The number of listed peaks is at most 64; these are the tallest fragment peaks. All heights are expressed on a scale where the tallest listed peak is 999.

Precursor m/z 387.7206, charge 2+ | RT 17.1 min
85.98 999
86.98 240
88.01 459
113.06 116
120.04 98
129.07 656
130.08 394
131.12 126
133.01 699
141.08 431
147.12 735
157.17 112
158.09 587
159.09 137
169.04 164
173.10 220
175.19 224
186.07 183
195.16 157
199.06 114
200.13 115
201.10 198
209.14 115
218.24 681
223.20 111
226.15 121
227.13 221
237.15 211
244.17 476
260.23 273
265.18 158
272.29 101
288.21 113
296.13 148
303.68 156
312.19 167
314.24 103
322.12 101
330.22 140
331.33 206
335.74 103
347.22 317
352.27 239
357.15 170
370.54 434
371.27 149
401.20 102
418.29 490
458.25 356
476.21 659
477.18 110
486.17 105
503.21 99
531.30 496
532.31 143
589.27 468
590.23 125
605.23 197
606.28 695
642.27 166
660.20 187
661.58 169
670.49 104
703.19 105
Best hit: DQLSIAK (90%)
Formula: C33H59N9O12 | Monoisotopic mass: 773.4283 Da | Share of listed intensity explained: 36% | Order not fixed by the main ion series: D1-Q2
Identified fragments:
85.98 999 (immonium L/I)
86.98 240 (unassigned)
88.01 459 (a1)
113.06 116 (unassigned)
120.04 98 (unassigned)
129.07 656 (y1-H2O)
130.08 394 (unassigned)
131.12 126 (unassigned)
133.01 699 (unassigned)
141.08 431 (unassigned)
147.12 735 (y1)
157.17 112 (unassigned)
158.09 587 (unassigned)
159.09 137 (unassigned)
169.04 164 (unassigned)
173.10 220 (unassigned)
175.19 224 (unassigned)
186.07 183 (unassigned)
195.16 157 (unassigned)
199.06 114 (unassigned)
200.13 115 (y2-H2O)
201.10 198 (unassigned)
209.14 115 (unassigned)
218.24 681 (y2)
223.20 111 (unassigned)
226.15 121 (b2-H2O)
227.13 221 (b2-NH3)
237.15 211 (unassigned)
244.17 476 (b2)
260.23 273 (unassigned)
265.18 158 (unassigned)
272.29 101 (unassigned)
288.21 113 (unassigned)
296.13 148 (unassigned)
303.68 156 (unassigned)
312.19 167 (unassigned)
314.24 103 (y3-NH3)
322.12 101 (unassigned)
330.22 140 (unassigned)
331.33 206 (y3)
335.74 103 (unassigned)
347.22 317 (unassigned)
352.27 239 (unassigned)
357.15 170 (b3)
370.54 434 (unassigned)
371.27 149 (unassigned)
401.20 102 (unassigned)
418.29 490 (y4)
458.25 356 (unassigned)
476.21 659 (unassigned)
477.18 110 (unassigned)
486.17 105 (unassigned)
503.21 99 (unassigned)
531.30 496 (y5)
532.31 143 (y5 iso1)
589.27 468 (unassigned)
590.23 125 (unassigned)
605.23 197 (unassigned)
606.28 695 (unassigned)
642.27 166 (unassigned)
660.20 187 (unassigned)
661.58 169 (unassigned)
670.49 104 (unassigned)
703.19 105 (unassigned)

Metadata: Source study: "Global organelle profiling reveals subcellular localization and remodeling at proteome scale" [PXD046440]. The study covers Homo sapiens and Human coronavirus OC43. The sample: strain: HEK293; material: cells. The proteins had been digested by trypsin. Instrument = Orbitrap Fusion Lumos; fragmentation = HCD. Fragment m/z values are accurate only to about 0.5.